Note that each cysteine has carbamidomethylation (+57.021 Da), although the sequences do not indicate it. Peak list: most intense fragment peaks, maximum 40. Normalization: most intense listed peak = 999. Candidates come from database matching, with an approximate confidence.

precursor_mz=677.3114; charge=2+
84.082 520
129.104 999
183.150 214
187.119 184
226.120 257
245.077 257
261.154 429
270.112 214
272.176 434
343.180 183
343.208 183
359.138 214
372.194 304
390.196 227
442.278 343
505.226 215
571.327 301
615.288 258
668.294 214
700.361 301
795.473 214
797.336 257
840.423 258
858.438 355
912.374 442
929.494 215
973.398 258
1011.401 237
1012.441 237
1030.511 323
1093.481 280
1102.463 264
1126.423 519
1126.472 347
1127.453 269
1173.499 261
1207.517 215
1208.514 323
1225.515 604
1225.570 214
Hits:
#1 KVDVDEYDENK	99%
Elemental formula: C57H88N14O24
Theoretical neutral mass: 1352.6096 Da
Matched intensity: 44%
Backbone bonds with an ion: 9 of 10
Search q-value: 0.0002
Organism: Homo sapiens
Neutral mass: 1352.608 Da
Peaks accounted for:
m/z 84.082: imm. K-NH3
m/z 129.104: y1-H2O+
m/z 261.154: y2+
m/z 372.194: y3-H2O+
m/z 390.196: y3+
m/z 505.226: y4+
m/z 668.294: y5+
m/z 797.336: y6+
m/z 912.374: y7+
m/z 1093.481: b9+
m/z 1126.472: y9+
m/z 1207.517: b10+
m/z 1208.514: y10-NH3+
m/z 1225.515: y10+

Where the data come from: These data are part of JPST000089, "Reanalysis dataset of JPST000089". Source species: Homo sapiens. Sample conditions: strain: TIG-120; material: dermal fibroblast cells. Digestion protease: trypsin. Measurements were performed with TripleTOF 5600 as the instrument.